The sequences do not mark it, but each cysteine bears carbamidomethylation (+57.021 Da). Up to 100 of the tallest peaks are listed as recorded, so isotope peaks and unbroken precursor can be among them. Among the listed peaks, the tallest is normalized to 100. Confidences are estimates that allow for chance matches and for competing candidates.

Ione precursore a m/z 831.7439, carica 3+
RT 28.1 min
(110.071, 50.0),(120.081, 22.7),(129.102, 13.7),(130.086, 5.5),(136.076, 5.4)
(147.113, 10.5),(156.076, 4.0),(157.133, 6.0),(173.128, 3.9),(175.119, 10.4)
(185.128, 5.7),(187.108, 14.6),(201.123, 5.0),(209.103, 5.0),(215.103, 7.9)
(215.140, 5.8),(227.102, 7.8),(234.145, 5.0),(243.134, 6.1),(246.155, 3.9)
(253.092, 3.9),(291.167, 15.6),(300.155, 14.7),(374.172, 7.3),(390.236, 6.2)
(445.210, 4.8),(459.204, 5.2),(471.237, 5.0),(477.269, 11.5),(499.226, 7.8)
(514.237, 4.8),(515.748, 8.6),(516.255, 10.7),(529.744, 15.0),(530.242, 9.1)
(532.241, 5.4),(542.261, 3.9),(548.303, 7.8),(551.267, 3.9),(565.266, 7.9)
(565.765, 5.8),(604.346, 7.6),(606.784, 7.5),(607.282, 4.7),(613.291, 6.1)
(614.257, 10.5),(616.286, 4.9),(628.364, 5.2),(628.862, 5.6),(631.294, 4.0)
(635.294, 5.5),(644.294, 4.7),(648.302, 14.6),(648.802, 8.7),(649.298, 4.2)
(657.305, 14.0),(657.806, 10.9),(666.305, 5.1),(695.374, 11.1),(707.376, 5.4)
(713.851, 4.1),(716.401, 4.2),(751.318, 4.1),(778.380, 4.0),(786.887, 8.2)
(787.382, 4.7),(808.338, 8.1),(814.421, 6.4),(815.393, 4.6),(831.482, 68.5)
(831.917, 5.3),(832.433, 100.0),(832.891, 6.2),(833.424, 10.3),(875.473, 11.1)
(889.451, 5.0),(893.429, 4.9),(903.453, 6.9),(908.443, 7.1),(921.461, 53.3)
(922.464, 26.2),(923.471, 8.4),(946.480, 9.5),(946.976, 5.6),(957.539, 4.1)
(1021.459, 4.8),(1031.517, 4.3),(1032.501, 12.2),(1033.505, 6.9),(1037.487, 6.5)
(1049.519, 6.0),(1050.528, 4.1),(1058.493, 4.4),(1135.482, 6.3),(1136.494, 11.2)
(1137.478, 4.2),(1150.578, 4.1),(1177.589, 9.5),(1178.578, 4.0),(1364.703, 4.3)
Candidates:
  DVFHN(+0.98)HGIHATTIQPEFASVGSK, probability 0.98
Mass error: +0.6 ppm
Share of listed intensity explained: 52%
Protein match: Proton-coupled zinc antiporter SLC30A1 (SLC30A1, Q9Y6M5)
Taxon: Homo sapiens
Precursor neutral mass: 2492.210 Da
Order taken from the database: D1-V2, F3-H4, I8-H9, P15-E16
Assigned peaks: 147.113 is y(1); 234.145 is y(2); 291.167 is y(3); 390.236 is y(4); 477.269 is y(5); 548.303 is y(6); 695.374 is y(7); 921.461 is y(9); 1049.519 is y(10); 1364.703 is y(13); 215.103 is b(2); 499.226 is b(4); 614.257 is b(5); 751.318 is b(6); 808.338 is b(7); 1058.493 is b(9); 529.744 is b(9)++; 565.266 is b(10)++; 666.305 is b(12)++; 786.887 is b(14)++; 129.102 is y(1)-H2O; 130.086 is y(1)-NH3; 903.453 is y(9)-H2O; 1031.517 is y(10)-H2O; 1032.501 is y(10)-NH3; 516.255 is y(10)-H2O++; 606.784 is b(11)-H2O++; 657.305 is b(12)-H2O++; 713.851 is b(13)-H2O++; 778.380 is b(14)-NH3++; 187.108 is a(2); 471.237 is a(4); 209.103 is int. HA; 215.140 is int. TI; 227.102 is int. PE; 253.092 is int. HN(+0.98); 374.172 is int. PEF; 445.210 is int. PEFA; 532.241 is int. PEFAS; 110.071 is imm. H; 120.081 is imm. F; 530.242 is b(9)++ iso1; 565.765 is b(10)++ iso1; 607.282 is b(11)-H2O++ iso1; 657.806 is b(12)-H2O++ iso1; 787.382 is b(14)++ iso1; 922.464 is y(9) iso1; 923.471 is y(9) iso2; 1033.505 is y(10)-NH3 iso1; 1050.528 is y(10) iso1

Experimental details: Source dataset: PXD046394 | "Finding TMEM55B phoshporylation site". organism=Homo sapiens. The sample: strain: U2OS; material: cells; genotype: TMEM55B wild type-GFP expression (adenovirus); treatment: sodium arsenite; dose: 300 µM; time: 2 h; extract: GFP pull-down, gel band, chymotrypsin digest. Mass spectrometer: Orbitrap Fusion Lumos. Fragmentation method: HCD.